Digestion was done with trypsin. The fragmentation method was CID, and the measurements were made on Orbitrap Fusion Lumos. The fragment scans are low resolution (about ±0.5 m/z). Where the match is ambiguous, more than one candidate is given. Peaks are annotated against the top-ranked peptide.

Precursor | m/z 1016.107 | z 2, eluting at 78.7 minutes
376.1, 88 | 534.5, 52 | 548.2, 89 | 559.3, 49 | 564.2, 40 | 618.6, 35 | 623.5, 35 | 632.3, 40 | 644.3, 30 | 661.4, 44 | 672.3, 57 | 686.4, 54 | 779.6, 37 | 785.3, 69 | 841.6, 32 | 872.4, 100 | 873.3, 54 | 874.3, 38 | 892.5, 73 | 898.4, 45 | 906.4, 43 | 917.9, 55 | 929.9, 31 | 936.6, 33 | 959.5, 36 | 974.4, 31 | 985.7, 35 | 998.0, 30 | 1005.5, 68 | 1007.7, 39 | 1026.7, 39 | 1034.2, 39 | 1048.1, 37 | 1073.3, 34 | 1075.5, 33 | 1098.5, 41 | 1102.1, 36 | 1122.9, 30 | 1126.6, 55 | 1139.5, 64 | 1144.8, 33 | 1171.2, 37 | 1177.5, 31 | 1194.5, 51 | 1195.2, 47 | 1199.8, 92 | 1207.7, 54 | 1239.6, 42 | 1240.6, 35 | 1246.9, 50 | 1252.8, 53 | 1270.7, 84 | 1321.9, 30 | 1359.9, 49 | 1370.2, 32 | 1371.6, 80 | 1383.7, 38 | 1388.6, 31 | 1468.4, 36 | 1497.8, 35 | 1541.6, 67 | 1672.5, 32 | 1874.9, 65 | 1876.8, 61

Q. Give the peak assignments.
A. 376.1 y1 +K(tmt); 534.5 y3 +AS; 779.6 y5 +MN; 892.5 y6 +L; 1005.5 y7 +L; 1246.9 y9 +LQ; 1359.9 y10 +L; 559.3 b4; 672.3 b5 +I; 785.3 b6 +L; 898.4 b7 +L; 1026.7 b8 +Q; 1139.5 b9 +L; 1252.8 b10 +L; 1383.7 b11 +M; 1497.8 b12 +N; 644.3 a5

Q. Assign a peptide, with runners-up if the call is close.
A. (tmt)-GGSQILLQLLMNASK(tmt), 99%

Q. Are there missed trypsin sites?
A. No.